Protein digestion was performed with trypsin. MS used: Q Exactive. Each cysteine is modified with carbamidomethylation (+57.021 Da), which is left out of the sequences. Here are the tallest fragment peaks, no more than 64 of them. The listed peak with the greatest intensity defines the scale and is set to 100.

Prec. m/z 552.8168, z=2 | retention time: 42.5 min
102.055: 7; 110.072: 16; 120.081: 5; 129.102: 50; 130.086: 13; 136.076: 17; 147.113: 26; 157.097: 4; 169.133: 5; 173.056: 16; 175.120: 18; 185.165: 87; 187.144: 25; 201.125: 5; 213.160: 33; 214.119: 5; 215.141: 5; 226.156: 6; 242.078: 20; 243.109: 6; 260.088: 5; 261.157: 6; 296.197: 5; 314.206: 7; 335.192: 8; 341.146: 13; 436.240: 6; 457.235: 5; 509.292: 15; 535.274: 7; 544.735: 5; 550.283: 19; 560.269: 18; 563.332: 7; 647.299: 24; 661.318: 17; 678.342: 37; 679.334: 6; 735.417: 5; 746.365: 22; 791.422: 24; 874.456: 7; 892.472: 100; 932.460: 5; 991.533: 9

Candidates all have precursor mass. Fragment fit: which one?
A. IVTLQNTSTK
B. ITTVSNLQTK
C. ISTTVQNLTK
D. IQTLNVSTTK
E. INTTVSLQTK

Answer: A
Matched b and y ions: 10 for A, 3 for B, 3 for C, 3 for D and 2 for E.

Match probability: 99%
Explained peaks:
- 147.113: y1 +K
- 335.192: y3 +ST
- 436.240: y4 +T
- 550.283: y5 +N
- 678.342: y6 +Q
- 791.422: y7 +L
- 892.472: y8 +T
- 991.533: y9 +V
- 213.160: b2 +IV
- 314.206: b3 +T
- 129.102: y1-H2O
- 130.086: y1-NH3
- 661.318: y6-NH3
- 874.456: y8-H2O
- 296.197: b3-H2O
- 185.165: a2
- 187.144: int. TL-CO
- 201.125: int. VT
- 215.141: int. TL
- 243.109: int. QN